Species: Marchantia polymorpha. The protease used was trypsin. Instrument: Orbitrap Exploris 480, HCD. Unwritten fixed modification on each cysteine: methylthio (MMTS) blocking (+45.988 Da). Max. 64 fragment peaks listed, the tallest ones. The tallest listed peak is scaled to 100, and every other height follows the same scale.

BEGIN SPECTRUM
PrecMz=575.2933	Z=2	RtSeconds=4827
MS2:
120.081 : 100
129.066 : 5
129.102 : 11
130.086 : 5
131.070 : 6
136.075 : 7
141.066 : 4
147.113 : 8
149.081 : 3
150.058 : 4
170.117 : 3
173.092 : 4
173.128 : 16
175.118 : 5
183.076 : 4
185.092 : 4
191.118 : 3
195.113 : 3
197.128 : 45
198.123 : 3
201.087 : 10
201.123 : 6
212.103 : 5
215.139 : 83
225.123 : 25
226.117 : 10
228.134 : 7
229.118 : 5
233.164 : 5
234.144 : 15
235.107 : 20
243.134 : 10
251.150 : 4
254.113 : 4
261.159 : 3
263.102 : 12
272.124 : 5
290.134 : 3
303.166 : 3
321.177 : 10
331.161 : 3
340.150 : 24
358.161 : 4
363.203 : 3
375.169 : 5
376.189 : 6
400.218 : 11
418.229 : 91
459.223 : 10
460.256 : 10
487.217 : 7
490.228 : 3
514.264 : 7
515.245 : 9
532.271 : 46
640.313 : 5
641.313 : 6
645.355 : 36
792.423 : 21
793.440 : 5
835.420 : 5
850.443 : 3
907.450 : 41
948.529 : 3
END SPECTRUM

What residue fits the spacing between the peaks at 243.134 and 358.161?
The interval measures 115.027 and matches aspartate (D), residue mass 115.027.

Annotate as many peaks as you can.
147.113 y1 +K | 234.144 y2 +S | 321.177 y3 +S | 418.229 y4 +P | 532.271 y5 +N | 645.355 y6 +L | 792.423 y7 +F | 907.450 y8 +D | 243.134 b2 +EL | 358.161 b3 +D | 129.102 y1-H2O | 130.086 y1-NH3 | 303.166 y3-H2O | 400.218 y4-H2O | 514.264 y5-H2O | 515.245 y5-NH3 | 225.123 b2-H2O | 340.150 b3-H2O | 487.217 b4-H2O | 215.139 a2 | 185.092 internal PS | 201.123 internal LD-CO | 212.103 internal NP | 228.134 internal LN | 229.118 internal LD | 233.164 internal FL-CO | 235.107 internal DF-CO | 254.113 internal PSS-H2O | 261.159 internal FL | 263.102 internal DF | 272.124 internal PSS | 376.189 internal LDF | 490.228 internal DFLN | 120.081 imm(F)

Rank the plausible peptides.
1. ELDFLNPSSK (prob. 99%)

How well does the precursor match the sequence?
m/z (calc) = 575.2930; error = +0.6 ppm.

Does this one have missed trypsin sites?
No missed sites.

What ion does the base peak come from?
Assignment for m/z 120.081: imm(F), i.e. the immonium ion of phenylalanine.

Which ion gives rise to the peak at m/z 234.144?
The ion y2 gives the peak at m/z 234.144; it corresponds to the last 2 residues (SK), charge 1+.